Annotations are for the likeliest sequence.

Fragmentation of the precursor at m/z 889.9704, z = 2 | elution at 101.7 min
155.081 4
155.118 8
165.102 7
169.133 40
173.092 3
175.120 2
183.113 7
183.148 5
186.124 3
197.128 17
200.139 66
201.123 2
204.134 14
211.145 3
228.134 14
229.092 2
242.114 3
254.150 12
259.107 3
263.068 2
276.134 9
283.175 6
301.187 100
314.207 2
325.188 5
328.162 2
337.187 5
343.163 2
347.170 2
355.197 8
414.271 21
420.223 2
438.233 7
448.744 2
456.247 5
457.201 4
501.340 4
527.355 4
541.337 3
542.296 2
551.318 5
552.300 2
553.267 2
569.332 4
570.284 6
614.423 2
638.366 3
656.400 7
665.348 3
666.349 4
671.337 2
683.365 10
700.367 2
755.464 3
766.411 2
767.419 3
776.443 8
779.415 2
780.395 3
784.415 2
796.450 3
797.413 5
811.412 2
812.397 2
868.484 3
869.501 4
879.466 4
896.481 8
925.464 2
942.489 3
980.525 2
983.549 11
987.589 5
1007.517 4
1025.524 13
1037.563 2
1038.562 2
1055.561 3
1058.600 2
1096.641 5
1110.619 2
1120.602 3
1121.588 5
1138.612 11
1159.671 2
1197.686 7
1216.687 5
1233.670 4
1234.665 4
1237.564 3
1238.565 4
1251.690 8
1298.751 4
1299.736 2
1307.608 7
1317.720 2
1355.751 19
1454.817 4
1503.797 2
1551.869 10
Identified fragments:
ion	m/z
b2	276.134
y13	1216.687
y10	987.589
y5	501.340
b2-NH3	259.107
y14	1317.720
y16	1503.797
y12	1159.671
y14-H2O	1299.736
b3	347.170
y6	614.423
Best match: FQADTGTAGTTNLGALLK
Confidence in the match: probable
PTMs: none
Molecular formula: C77H127N21O27
Error: +2.9 ppm
Intensity explained: 5%
Bond coverage: 8 of 17
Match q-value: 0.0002
From protein: 30S ribosomal protein S1 (rpsA, Q1LQG8)
Protein positions: 539-556
Organism: Cupriavidus metallidurans
Residues whose order the peaks leave open: F1-Q2, T7-A8, G9-N12, G14-K18
Probable second peptide in the scan: NIPVGTTINNVEILPGK/2 at m/z 890.00, with y2 204.134, b2 228.134, y3 301.187, b3 325.188, y4 414.271, y5 527.355, y6 656.400, y7 755.464, b8 796.450, y9 983.549, y10 1096.641, y11 1197.686, y13 1355.751, y14 1454.817, y15 1551.869

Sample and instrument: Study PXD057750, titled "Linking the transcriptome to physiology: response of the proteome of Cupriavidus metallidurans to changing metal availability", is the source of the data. The sample analysed here came from Cupriavidus metallidurans CH34. Conditions of this sample: medium: Tris-buffered mineral salt medium with sodium gluconate. The digesting enzyme was trypsin. Fragmentation by HCD; spectra measured on Orbitrap Exploris 480.